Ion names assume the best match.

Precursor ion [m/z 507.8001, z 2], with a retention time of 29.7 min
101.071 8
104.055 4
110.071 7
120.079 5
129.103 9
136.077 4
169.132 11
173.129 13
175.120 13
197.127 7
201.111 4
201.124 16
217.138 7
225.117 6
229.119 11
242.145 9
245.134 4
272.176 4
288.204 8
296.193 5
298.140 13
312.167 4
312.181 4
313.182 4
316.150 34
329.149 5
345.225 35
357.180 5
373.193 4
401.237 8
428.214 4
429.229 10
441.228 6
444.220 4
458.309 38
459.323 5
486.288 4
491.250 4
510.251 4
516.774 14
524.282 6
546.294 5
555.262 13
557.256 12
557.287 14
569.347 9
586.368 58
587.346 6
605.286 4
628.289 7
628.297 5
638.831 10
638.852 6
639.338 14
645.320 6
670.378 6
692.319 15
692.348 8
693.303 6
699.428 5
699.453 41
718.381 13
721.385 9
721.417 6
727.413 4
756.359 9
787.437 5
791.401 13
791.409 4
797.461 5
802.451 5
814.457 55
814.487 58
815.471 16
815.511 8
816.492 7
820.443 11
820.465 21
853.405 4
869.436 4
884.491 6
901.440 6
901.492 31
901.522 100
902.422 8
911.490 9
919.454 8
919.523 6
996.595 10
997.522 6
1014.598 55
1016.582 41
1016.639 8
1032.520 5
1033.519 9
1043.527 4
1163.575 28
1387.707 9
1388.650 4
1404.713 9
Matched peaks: 175.120 (y1 +R); 288.204 (y2 +I); 345.225 (y3 +G); 458.309 (y4 +I); 586.368 (y5 +Q); 699.453 (y6 +L); 814.487 (y7 +D); 201.124 (b2 +LS); 316.150 (b3 +D); 670.378 (b6 +LQI); 569.347 (y5-NH3); 884.491 (y8-NH3); 298.140 (b3-H2O); 173.129 (a2); 1014.598 (p); 357.180 (DLQ internal); 101.071 (imm. Q)
Candidates, best first:
* LSDLQIGIR (confident, 99%)
Modified residues: none
Molecular formula: C44H79N13O14
Calculated mass: 1013.5869 Da
Mass error: -1.3 ppm
Intensity explained: 33%
Bonds covered: 7 of 8

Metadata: Organism(s): Schistosoma haematobium. First in-depth proteomic characterisation of Schistosoma haematobium extracts that interact with the host: adult excretory/secretory products, adult tegument, egg excretory/secretory products and soluble egg antigens. Adult ES, tegument and egg ES were fractionated by OFFGEL electrophoresis into 24 fractions per replicate, while soluble egg antigen samples were digested in solution; numbers of replicates differ between extracts. Experimental condition: strain: Egyptian strain. Proteolysis: trypsin. Instrument of acquisition: TripleTOF 5600.